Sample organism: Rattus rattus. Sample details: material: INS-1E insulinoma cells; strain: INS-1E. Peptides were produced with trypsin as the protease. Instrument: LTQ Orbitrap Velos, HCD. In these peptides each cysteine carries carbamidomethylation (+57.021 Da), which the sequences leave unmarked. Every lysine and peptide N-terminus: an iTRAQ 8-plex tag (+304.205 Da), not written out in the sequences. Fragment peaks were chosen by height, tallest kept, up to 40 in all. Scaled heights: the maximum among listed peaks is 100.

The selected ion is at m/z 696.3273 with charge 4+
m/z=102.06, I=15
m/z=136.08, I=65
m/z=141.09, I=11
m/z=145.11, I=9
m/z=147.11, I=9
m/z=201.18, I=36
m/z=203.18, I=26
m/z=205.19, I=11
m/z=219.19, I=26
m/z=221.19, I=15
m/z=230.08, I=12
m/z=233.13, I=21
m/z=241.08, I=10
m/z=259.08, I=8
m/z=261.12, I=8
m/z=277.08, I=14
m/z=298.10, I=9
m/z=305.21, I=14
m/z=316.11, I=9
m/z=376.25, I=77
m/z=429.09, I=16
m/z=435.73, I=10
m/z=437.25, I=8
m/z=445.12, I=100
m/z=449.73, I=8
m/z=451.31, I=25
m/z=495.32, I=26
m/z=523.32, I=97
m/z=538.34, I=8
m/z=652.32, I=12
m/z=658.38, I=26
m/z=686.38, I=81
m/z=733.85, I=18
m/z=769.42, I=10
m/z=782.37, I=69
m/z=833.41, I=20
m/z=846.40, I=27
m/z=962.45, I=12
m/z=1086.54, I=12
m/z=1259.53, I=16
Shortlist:
  AFYM(+15.99)EEGAPYCERDYEK, probability 0.99
Chemical formula: C109[13C]14H180N28[15N]2O39S2; Precursor error: -2.7 ppm; Share of listed intensity explained: 66%; Bond coverage: 10 of 16; Measured neutral mass: 2781.280 Da; Residues whose order the peaks leave open: G7-A8, C11-E16
Assigned peaks: 102.06 imm. E, 136.08 imm. Y, 233.13 internal PY-CO, 259.08 internal M(+15.99)E-H2O, 261.12 internal PY, 277.08 internal M(+15.99)E, 298.10 internal EEG-H2O, 305.21 whole tag, 316.11 internal EEG, 376.25 b1+, 451.31 y1+, 495.32 a2+, 523.32 b2+, 652.32 y7++, 658.38 a3+, 686.38 b3+, 733.85 y8++, 769.42 b4-CH4SO+, 782.37 y9++, 833.41 b4+, 846.40 y11++, 962.45 b5+